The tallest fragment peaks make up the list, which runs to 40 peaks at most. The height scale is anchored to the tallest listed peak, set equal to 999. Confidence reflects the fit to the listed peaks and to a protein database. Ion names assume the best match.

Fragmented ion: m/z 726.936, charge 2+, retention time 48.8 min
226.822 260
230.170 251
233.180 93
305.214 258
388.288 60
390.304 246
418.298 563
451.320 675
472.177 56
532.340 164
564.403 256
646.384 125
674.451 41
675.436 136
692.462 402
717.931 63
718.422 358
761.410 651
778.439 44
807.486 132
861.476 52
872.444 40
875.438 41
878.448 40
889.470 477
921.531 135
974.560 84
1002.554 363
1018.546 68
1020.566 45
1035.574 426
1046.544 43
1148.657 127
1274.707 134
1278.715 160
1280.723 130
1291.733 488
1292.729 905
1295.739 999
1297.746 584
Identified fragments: 305.214 (tag ion) | 390.304 (a1) | 418.298 (b1) | 451.320 (y1) | 472.177 (int. NNDQ) | 532.340 (b2) | 564.403 (y2) | 646.384 (b3) | 674.451 (y3-H2O) | 675.436 (y3-NH3) | 692.462 (y3) | 717.931 (parent-H2O++) | 718.422 (parent-NH3++) | 761.410 (b4) | 807.486 (y4) | 861.476 (a5) | 872.444 (b5-NH3) | 889.470 (b5) | 921.531 (y5) | 974.560 (a6) | 1002.554 (b6) | 1018.546 (y6-NH3) | 1035.574 (y6)
Call: (tmtpro)-INNDQIK(tmtpro)
Estimated confidence: 99%
Formula: C51[13C]14H111N13[15N]4O19; Matched intensity: 57%; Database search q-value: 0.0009; Source protein: Large ribosomal subunit protein uL11 (rplK, P62432); Protein positions: 100-106; Protein's organism: Bdellovibrio bacteriovorus; Measured neutral mass: 1451.857 Da; Residues the ladder does not order: none

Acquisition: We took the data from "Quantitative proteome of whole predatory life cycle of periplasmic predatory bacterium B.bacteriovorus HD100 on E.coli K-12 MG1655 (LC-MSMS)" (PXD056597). Organism of origin: Bdellovibrio bacteriovorus HD100. Sample details: strain: HD100 and K-12 MG1655; material: cell pellet; genotype: wild type; medium: Ca/HEPES buffer. Digested with trypsin. The peptides were measured on Orbitrap Fusion Lumos.